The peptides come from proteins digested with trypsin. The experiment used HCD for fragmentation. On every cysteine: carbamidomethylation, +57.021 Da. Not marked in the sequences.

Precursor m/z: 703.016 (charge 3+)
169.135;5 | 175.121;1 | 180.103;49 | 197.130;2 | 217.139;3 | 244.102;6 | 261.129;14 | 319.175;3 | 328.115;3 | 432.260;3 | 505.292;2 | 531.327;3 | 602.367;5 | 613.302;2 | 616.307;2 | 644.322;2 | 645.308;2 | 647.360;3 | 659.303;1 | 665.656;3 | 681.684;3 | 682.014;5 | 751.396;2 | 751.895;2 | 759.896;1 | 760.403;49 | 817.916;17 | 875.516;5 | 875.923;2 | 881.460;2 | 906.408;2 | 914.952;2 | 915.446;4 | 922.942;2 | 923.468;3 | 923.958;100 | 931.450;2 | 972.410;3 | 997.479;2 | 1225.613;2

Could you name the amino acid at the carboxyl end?
The residue is arginine (R).

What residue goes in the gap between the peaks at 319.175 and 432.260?
Measured gap 113.085 versus residue mass 113.084: a match to leucine or isoleucine (L/I).

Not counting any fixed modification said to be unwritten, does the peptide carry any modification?
Yes. Reportable: oxidation on M2.

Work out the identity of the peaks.
- 175.121: y1+
- 197.130: b2-CH4SO+
- 261.129: b2+
- 319.175: y3+
- 328.115: internal PDD
- 432.260: y4+
- 531.327: y5+
- 602.367: y6+
- 616.307: y17+++
- 645.308: internal PERFD
- 647.360: y12++
- 681.684: precursor-CH4SO+++
- 682.014: precursor-CH4SO+++ isotope
- 751.396: y14-H2O++
- 751.895: y14-NH3++
- 760.403: y14++
- 817.916: y15++
- 914.952: y17-H2O++
- 915.446: y17-NH3++
- 923.958: y17++
- 997.479: y18++

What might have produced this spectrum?
IM[+15.9949]PDDPERFDSSVAVLGSR
Match probability: 99%
Runners-up: none in contention